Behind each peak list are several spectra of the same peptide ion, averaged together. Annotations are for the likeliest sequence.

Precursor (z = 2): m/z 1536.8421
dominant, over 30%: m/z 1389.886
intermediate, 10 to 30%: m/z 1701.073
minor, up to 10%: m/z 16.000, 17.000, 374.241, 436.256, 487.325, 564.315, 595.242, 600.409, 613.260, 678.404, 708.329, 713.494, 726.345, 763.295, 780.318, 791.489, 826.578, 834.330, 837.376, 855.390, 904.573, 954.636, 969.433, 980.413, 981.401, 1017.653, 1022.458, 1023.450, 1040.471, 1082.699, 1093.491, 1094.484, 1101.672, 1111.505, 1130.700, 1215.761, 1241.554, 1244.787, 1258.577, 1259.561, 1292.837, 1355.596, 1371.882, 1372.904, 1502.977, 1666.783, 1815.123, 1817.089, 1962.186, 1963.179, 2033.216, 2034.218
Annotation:
mz,ion
374.241,y3 +NLK
487.325,y4 +L
600.409,y5 +L
713.494,y6 +I
826.578,y7 +L
954.636,y9 +GA
1082.699,y10 +Q
1292.837,y12 +PL
1389.886,y13 +P
1502.977,y14 +L
1701.073,y16 +PT
1815.123,y17 +N
1962.186,y18 +F
2033.216,y19 +A
726.345,b7
855.390,b8 +E
969.433,b9 +N
1040.471,b10 +A
1111.505,b11 +A
1258.577,b12 +F
837.376,b8-H2O
1022.458,b10-H2O
1023.450,b10-NH3
1093.491,b11-H2O
1094.484,b11-NH3
1241.554,b12-NH3
1355.596,b13-NH3
1666.783,b16-NH3
436.256,internal PPLQ
564.315,internal PPLQGA
1259.561,b12 13C
1963.179,y18 13C
2034.218,y19 13C
Possible sequences:
* IFSGSYAENAAFNPTLPPLQGALILLNLK, confident, 99%
PTMs: none
Molecular formula: C144H226N34O40
Theoretical neutral mass: 3071.6696 Da
Taxon: Escherichia coli
Order not fixed by the main ion series: I1-A7, P14-T15, P18-L19, G21-A22, N27-K29

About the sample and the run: The sample derives from Escherichia coli. Acquired with HCD fragmentation.